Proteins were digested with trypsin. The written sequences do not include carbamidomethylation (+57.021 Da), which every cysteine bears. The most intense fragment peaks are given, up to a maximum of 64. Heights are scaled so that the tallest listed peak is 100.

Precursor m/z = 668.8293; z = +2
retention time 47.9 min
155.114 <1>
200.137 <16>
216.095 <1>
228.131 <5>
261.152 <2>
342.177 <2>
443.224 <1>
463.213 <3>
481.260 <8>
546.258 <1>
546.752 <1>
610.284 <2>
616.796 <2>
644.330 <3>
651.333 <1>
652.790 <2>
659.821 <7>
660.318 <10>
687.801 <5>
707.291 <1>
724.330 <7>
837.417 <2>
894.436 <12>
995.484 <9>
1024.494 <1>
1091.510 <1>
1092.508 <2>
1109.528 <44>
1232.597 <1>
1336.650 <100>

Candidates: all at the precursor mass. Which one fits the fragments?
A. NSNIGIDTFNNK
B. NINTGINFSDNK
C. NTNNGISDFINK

NINTGINFSDNK, option B.

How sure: 99%
Fragment annotation:
y2 261.152
y4 463.213
y5 610.284
y6 724.330
y7 837.417
y8 894.436
y9 995.484
y10 1109.528
b2 228.131
b3 342.177
b4 443.224
y6-NH3 707.291
y10-H2O 1091.510
y10-NH3 1092.508
y10-H2O++ 546.258
y10-NH3++ 546.752
a2 200.137
p-H2O++ 659.821
p-NH3++ 660.318
p 1336.650